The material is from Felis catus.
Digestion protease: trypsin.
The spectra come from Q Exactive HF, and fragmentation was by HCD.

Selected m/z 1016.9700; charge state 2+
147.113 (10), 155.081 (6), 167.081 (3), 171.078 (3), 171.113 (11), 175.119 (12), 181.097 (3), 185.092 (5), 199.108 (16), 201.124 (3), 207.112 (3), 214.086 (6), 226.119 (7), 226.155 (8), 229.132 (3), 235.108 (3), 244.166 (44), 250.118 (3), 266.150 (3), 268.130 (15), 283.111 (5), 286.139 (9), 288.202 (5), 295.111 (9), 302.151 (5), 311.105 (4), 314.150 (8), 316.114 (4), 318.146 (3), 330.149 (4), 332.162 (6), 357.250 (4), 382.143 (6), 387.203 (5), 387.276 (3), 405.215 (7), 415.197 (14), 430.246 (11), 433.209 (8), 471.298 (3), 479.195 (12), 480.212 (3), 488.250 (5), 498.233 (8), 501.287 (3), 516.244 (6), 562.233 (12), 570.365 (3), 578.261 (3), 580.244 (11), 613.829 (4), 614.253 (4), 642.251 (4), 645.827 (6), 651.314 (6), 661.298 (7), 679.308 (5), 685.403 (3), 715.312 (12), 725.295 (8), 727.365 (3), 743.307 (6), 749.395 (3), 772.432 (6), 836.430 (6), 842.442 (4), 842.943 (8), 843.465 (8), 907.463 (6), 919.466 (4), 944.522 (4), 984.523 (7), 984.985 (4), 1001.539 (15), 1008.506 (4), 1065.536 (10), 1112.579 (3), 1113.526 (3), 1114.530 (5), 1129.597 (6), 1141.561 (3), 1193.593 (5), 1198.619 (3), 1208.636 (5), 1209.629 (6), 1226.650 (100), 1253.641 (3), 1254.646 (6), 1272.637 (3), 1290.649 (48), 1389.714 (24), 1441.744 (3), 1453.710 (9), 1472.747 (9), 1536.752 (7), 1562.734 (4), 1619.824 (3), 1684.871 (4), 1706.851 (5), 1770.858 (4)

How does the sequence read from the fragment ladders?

Since the precursor at m/z 1016.9700 has charge 2+, its neutral mass is 2031.925 Da.

y-ion ladder, read starting at the C-terminus, from H2O plus a proton (19.018):
y1 175.119: +156.101 = R
y2 288.202: +113.083 = L/I
y3 387.276: +99.074 = V
y(n) 749.395: +362.119 = an unread stretch
y(n) 836.430: +87.035 = S
y(n) 907.463: +71.033 = A
y(n) 1008.506: +101.043 = T
y(n) 1065.536: +57.030 = G
y(n) 1193.593: +128.057 = Q
y(n) 1290.649: +97.056 = P
y(n) 1453.710: +163.061 = Y
Gap from the last y ion to MH+: 579.22 = an unread stretch

Here is the b series, read from the N-terminus and starting from a proton (1.007):
b2 199.108: +198.101 = a gap that could be P + T
b3 286.139: +87.031 = S
b4 433.209: +147.070 = F
b5 580.244: +147.035 = M(+15.99)
b6 743.307: +163.063 = Y

What the steps support is [198.101 Da]SFM[+15.9949]YPQGTAS[362.119 Da]VLR; they leave the rest open. L stands for leucine or isoleucine, which have the same mass.

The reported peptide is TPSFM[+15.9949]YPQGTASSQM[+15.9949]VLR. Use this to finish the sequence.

198.101 Da is TP, whose residues add up to 198.100.
362.119 Da is SQM[+15.9949], whose residues add up to 362.126.
Whole peptide: calculated 2031.939 Da, measured 2031.925.

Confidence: near certain
Fragment annotation: 171.113 = a2, 175.119 = y1, 181.097 = b2-H2O, 199.108 = b2, 268.130 = b3-H2O, 286.139 = b3, 288.202 = y2, 314.150 = int(PSF-H2O), 332.162 = int(PSF), 382.143 = int(SFM[+15.9949]), 387.276 = y3, 405.215 = a4, 415.197 = b4-H2O, 433.209 = b4, 479.195 = int(PSFM[+15.9949]), 488.250 = int(QM[+15.9949]VL), 516.244 = b5-CH4SO, 562.233 = b5-H2O, 580.244 = b5, 613.829 = y12-CH4SO²⁺, 645.827 = y12²⁺, 679.308 = b6-CH4SO, 685.403 = y6-CH4SO, 715.312 = a6, 725.295 = b6-H2O, 727.365 = y13²⁺, 743.307 = b6, 749.395 = y6, 772.432 = y7-CH4SO, 836.430 = y7, 843.465 = y8-CH4SO, 907.463 = y8, 944.522 = y9-CH4SO, 1001.539 = y10-CH4SO, 1008.506 = y9, 1065.536 = y10, 1129.597 = y11-CH4SO, 1193.593 = y11, 1226.650 = y12-CH4SO, 1272.637 = y12-H2O, 1290.649 = y12, 1389.714 = y13-CH4SO, 1453.710 = y13, 1536.752 = y14-CH4SO, 1770.858 = y16-CH4SO